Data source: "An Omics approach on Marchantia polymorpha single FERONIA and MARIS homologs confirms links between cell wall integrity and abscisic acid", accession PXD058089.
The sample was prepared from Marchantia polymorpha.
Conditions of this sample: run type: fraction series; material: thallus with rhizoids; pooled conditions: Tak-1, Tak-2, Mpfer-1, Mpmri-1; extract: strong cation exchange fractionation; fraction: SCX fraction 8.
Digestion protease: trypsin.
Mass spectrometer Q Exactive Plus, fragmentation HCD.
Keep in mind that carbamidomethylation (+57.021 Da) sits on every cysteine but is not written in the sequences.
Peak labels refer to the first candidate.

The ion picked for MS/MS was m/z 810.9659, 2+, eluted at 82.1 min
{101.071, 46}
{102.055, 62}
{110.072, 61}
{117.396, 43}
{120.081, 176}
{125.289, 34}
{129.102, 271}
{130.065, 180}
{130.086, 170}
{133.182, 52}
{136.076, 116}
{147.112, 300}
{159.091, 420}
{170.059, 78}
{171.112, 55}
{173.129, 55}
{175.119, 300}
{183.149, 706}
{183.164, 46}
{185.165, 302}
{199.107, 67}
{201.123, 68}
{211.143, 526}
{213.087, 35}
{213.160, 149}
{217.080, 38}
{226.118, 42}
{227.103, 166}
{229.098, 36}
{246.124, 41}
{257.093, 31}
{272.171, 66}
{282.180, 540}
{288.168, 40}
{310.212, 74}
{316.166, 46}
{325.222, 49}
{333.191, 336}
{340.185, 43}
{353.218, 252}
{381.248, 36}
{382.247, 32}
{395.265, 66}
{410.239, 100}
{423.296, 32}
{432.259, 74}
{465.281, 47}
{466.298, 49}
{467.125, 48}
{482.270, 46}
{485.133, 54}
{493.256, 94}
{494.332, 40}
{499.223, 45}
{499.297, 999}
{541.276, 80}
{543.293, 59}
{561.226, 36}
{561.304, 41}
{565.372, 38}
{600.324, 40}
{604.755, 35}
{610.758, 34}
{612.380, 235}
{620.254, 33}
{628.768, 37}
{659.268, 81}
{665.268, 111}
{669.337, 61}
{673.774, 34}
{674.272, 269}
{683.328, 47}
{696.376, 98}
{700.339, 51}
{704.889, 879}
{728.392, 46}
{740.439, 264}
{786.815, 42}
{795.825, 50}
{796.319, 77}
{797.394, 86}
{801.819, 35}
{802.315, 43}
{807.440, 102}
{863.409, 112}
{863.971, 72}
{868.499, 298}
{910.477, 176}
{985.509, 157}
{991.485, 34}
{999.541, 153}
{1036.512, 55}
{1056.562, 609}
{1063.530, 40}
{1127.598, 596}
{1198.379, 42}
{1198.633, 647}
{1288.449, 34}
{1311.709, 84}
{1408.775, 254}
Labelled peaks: {"y1 +R": 175.119, "y4 +PQV": 499.297, "y5 +L": 612.380, "y6 +Q": 740.439, "y7 +Q": 868.499, "y8 +M": 999.541, "y9 +G": 1056.562, "y10 +A": 1127.598, "y11 +A": 1198.633, "y12 +I": 1311.709, "y13 +P": 1408.775, "y13^2": 704.889, "b2 +LV": 213.160, "b3 +P": 310.212, "b4 +I": 423.296, "b5 +A": 494.332, "b6 +A": 565.372, "y4-NH3": 482.270, "y13-NH3^2": 696.376, "a2": 185.165, "int. PI-CO": 183.149, "int. PI": 211.143, "int. PQ": 226.118, "int. PIA": 282.180, "int. PIAA": 353.218, "int. VPIA": 381.248, "int. PIAAG": 410.239, "int. PIAAGM": 541.276, "immonium Q": 101.071}
Putative IDs:
* LVPIAAGMQQLPQVR (confidence 0.99)
Mods: none
Calculated monoisotopic mass: 1619.9181 Da
Error: -0.5 ppm
Matched intensity: 59%
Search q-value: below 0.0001
Source protein: Trafficking protein particle complex subunit 11 (AXG93_163s1320, A0A176VC64)
Precursor neutral mass: 1619.917 Da
Order not fixed by the main ion series: L1-V2, P12-V14